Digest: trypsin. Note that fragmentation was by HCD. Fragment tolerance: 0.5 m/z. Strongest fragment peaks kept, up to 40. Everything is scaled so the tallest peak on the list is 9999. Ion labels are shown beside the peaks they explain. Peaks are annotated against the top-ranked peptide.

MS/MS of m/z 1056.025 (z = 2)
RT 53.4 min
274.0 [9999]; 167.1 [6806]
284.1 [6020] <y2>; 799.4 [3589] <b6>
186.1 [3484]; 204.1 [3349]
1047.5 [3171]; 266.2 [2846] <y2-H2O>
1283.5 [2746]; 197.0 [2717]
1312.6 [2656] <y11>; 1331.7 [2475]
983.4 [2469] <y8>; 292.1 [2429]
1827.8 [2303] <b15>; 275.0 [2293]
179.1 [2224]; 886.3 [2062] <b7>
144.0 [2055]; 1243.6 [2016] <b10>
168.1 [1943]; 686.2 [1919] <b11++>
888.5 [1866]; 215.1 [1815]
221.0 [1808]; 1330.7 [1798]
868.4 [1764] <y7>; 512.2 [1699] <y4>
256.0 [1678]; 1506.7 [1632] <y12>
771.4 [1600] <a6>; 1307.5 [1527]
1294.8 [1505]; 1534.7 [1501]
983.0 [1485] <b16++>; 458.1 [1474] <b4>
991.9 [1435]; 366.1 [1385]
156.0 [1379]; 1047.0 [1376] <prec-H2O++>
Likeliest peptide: LSQEFH[Carbamidomethyl]SLEDKLDLDHK (prob. 85%); alternatively something unlisted (prob. 15%)
Formula: C92H143N25O32
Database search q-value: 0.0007
Precursor neutral mass: 2110.035 Da